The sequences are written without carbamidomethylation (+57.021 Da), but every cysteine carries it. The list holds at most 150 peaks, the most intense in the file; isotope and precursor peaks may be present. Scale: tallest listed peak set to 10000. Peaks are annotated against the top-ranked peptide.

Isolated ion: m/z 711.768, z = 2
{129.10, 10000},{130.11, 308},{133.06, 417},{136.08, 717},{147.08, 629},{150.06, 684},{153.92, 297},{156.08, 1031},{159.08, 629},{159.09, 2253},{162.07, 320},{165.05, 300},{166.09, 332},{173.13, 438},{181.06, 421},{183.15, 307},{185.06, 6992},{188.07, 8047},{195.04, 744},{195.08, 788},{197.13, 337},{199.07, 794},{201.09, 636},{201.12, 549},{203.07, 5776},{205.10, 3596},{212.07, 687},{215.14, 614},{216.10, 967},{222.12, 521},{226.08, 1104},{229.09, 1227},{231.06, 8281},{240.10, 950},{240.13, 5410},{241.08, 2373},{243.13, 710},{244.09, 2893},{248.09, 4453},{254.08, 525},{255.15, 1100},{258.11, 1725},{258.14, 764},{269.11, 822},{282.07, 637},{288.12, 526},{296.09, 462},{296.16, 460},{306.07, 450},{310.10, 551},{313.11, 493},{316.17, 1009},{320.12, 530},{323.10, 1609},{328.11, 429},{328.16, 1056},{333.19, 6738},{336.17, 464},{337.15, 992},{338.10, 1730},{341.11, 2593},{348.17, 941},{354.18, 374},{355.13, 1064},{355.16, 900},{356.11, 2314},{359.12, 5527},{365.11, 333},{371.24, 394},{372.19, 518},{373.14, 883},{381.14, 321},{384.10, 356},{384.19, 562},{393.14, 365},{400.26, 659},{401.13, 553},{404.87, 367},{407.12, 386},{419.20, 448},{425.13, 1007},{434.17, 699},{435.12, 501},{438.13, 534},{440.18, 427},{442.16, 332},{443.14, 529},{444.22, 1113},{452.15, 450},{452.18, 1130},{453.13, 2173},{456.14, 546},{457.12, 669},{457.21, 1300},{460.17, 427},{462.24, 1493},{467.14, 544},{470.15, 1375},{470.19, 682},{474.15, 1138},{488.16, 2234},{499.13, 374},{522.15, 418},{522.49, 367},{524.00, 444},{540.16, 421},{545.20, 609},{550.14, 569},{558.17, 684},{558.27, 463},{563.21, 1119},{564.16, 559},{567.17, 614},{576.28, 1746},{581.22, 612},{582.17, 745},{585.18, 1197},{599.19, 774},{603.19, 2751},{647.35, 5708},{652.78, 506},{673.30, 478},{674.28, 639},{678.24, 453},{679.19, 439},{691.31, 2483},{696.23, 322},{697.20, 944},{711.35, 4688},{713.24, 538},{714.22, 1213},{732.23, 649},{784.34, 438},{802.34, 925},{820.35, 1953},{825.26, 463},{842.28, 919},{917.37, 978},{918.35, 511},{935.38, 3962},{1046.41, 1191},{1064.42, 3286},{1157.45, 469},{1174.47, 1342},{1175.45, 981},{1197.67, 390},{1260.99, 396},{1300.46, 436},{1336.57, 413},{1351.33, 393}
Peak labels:
ion	m/z
y1	205.10
y2	333.19
y3	462.24
y4	576.28
y5	691.31
y6	820.35
y7	935.38
y8	1064.42
b2	231.06
b3	359.12
b4	488.16
b5	603.19
b6	732.23
y2-NH3	316.17
y3-H2O	444.22
y4-H2O	558.27
y5-H2O	673.30
y5-NH3	674.28
y5-H2O(2+)	337.15
y6-H2O	802.34
y7-H2O	917.37
y7-NH3	918.35
y8-H2O	1046.41
y9-H2O	1174.47
y9-NH3	1175.45
b3-H2O	341.11
b4-H2O	470.15
b5-H2O	585.18
b6-H2O	714.22
a2	203.07
a4	460.17
DQ-CO internal	216.10
QE-H2O internal	240.10
EK-H2O internal	240.13
DQ internal	244.09
QE internal	258.11
EK internal	258.14
NEK-H2O internal	354.18
DQE-H2O internal	355.13
NEK internal	372.19
DQE internal	373.14
DEDN internal	474.15
imm(W)	159.09
Top hit: DDQEDEDNEKW
Posterior probability: 0.99
Formula: C57H79N15O28
Monoisotopic mass: 1421.5219 Da
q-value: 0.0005
Source protein: E2F-associated phosphoprotein (CELE_F48E8.2, Q09395)
Residues: 332-342
Species: Caenorhabditis elegans
Neutral mass: 1421.521 Da
Order not fixed by the main ion series: none

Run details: Sample: Caenorhabditis elegans. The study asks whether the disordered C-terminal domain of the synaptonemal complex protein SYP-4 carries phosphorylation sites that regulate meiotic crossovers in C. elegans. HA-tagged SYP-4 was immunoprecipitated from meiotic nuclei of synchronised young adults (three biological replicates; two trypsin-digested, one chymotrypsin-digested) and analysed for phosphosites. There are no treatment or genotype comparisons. The sample: strain: syp-4::ha(ie29); gfp::cosa-1(meIs8); genotype: HA-tagged SYP-4, GFP-tagged COSA-1; material: meiotic nuclei from germline; time: young adult (48 hours after L1); medium: peptone-enriched nematode growth medium with E. coli OP50; treatment: bait: anti-HA antibody (SYP-4::HA); extract: anti-HA immunoprecipitation, in-gel digestion. Protease for the digest: chymotrypsin.